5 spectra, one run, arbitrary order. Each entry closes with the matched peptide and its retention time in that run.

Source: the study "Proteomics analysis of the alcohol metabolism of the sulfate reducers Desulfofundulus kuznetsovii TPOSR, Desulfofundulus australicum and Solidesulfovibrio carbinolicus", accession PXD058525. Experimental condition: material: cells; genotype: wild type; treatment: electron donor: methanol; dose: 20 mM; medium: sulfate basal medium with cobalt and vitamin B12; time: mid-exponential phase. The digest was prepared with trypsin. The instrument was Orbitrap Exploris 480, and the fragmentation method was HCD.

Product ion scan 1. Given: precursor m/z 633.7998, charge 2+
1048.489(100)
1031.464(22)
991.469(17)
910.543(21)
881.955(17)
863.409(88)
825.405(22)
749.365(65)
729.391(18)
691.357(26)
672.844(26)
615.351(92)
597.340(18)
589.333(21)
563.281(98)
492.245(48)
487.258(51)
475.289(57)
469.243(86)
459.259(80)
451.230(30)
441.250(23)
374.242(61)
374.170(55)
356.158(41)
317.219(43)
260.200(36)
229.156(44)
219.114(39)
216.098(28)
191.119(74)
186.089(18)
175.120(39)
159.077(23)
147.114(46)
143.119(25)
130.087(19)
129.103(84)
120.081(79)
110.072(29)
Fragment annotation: {"y1": 175.120, "y4": 492.245, "y5": 563.281, "y6": 749.365, "y7": 863.409, "y8": 991.469, "y9": 1048.489, "b2": 219.114, "y3-NH3": 374.170, "y9-NH3": 1031.464, "a2": 191.119, "imm. F": 120.081}
Peptide call: AFGQNWATSER
Reliability: near certain, 99%
Eluted at 23.7 min

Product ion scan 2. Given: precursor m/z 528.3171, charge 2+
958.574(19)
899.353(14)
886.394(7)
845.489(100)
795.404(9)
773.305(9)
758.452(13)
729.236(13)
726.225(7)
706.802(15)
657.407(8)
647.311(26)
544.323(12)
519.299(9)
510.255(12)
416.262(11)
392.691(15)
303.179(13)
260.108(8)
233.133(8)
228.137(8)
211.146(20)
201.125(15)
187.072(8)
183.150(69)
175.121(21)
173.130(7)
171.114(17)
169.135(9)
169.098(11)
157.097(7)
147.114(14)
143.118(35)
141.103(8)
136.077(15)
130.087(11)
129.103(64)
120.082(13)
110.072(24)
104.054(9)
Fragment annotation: {"y1": 175.121, "y2": 303.179, "y3": 416.262, "y5": 657.407, "y6": 758.452, "y7": 845.489, "y8": 958.574, "b2": 211.146, "b5-NH3": 510.255, "a2": 183.150, "internal-IS-CO": 173.130, "internal-IS": 201.125}
Peptide call: PISTQIIQR
Reliability: near certain, 99%
Eluted at 20.3 min

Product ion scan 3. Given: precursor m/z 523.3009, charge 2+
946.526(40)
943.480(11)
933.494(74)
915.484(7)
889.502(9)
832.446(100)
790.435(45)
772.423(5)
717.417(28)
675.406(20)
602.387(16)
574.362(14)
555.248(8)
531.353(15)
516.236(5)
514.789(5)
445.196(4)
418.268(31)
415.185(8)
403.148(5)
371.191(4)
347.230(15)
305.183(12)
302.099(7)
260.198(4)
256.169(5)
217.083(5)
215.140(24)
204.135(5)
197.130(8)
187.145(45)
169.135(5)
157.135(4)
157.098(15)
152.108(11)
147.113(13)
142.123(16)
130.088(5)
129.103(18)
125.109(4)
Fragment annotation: {"y1": 147.113, "y2": 204.135, "y3": 305.183, "y4": 418.268, "y6": 574.362, "y7": 675.406, "y8": 790.435, "y9": 889.502, "y10": 946.526, "b2": 157.098, "b3": 256.169, "b4": 371.191, "y1-NH3": 130.088, "y8-H2O": 772.423, "a2": 129.103, "parent-NH3++": 514.789}
Peptide call: VGVDTGVLTGK
Reliability: near certain, 99%
Eluted at 22.3 min

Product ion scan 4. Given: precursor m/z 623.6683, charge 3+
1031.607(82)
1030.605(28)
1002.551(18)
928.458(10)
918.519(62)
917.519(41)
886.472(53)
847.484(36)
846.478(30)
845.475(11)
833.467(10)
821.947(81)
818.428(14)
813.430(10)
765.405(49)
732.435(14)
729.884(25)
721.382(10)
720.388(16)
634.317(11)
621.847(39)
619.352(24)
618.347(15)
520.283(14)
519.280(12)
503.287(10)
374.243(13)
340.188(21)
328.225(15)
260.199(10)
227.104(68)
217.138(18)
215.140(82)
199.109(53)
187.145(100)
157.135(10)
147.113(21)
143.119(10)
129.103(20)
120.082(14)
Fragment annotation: {"y1": 147.113, "y2": 260.199, "y3": 374.243, "y4": 503.287, "y10++": 621.847, "y12++": 729.884, "y13++": 765.405, "y14++": 821.947, "y15++": 886.472, "b2": 227.104, "b3": 340.188, "b11++": 634.317, "y1-H2O": 129.103, "y14-NH3++": 813.430, "a2": 199.109}
Peptide call: PELATDNRQEIVENLK
Reliability: near certain, 99%
Eluted at 38.2 min

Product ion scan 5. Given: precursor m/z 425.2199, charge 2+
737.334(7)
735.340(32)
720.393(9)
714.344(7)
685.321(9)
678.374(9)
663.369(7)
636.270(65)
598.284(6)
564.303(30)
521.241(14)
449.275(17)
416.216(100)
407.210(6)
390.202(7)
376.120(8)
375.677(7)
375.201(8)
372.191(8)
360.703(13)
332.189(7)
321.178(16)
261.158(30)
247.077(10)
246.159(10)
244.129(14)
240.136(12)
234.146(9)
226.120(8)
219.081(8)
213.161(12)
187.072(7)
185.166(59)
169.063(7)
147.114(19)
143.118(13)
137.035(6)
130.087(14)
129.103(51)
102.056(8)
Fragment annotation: {"y1": 147.114, "y2": 234.146, "y3": 321.178, "y4": 449.275, "y5": 564.303, "y6": 663.369, "y6++": 332.189, "y7": 720.393, "y7++": 360.703, "b2": 187.072, "y1-H2O": 129.103, "y1-NH3": 130.087, "b2-H2O": 169.063, "b6-H2O": 598.284, "b7-H2O": 685.321, "a1": 102.056, "parent-H2O++": 416.216, "internal-DK": 244.129}
Peptide call: EGVDKSSK
Reliability: near certain, 99%
Eluted at 12.1 min